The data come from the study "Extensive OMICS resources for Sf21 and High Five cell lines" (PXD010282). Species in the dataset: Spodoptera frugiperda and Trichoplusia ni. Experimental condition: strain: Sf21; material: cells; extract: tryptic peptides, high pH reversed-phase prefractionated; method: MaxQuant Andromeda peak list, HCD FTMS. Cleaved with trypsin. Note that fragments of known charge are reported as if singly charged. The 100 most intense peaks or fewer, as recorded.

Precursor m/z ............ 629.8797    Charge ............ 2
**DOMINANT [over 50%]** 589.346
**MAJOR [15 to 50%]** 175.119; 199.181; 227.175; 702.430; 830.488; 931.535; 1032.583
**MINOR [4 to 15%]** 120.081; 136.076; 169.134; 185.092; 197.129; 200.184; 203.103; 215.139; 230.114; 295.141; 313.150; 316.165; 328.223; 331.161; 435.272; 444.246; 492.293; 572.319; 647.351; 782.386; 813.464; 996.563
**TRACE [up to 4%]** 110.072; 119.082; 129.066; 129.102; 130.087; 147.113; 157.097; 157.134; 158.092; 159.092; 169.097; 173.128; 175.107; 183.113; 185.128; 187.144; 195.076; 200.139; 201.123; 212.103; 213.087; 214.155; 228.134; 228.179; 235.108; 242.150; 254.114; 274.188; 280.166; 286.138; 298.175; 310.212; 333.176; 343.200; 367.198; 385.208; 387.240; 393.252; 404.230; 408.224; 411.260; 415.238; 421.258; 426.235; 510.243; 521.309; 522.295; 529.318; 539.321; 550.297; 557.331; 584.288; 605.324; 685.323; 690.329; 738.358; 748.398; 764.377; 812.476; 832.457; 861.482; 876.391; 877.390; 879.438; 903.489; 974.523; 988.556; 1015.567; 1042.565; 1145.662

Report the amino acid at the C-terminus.
R = arginine.

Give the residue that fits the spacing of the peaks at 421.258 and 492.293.
The interval measures 71.035 and matches alanine (A), residue mass 71.037.

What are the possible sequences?
LLTTQIPAFVR [firm, 99%]

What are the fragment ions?
* 175.119 = y1+ +R
* 274.188 = y2+ +V
* 421.258 = y3+ +F
* 492.293 = y4+ +A
* 589.346 = y5+ +P
* 702.430 = y6+ +I
* 830.488 = y7+ +Q
* 931.535 = y8+ +T
* 1032.583 = y9+ +T
* 1145.662 = y10+ +L
* 227.175 = b2+ +LL
* 328.223 = b3+ +T
* 557.331 = b5+ +TQ
* 158.092 = y1-NH3+
* 404.230 = y3-NH3+
* 572.319 = y5-NH3+
* 813.464 = y7-NH3+
* 310.212 = b3-H2O+
* 411.260 = b4-H2O+
* 539.321 = b5-H2O+
* 199.181 = a2+
* 169.097 = internal-PA
* 175.107 = internal-TT-CO
* 185.092 = internal-TT-H2O
* 187.144 = internal-LT-CO
* 197.129 = internal-LT-H2O
* 203.103 = internal-TT
* 212.103 = internal-TQ-H2O
* 214.155 = internal-QI-CO
* 215.139 = internal-LT
* 230.114 = internal-TQ
* 242.150 = internal-QI
* 313.150 = internal-TTQ-H2O
* 316.165 = internal-PAF
* 331.161 = internal-TTQ
* 343.200 = internal-TQI
* 444.246 = internal-LTTQ
* 120.081 = immonium F
* 200.184 = a2+ iso1
* 228.179 = b2+ iso1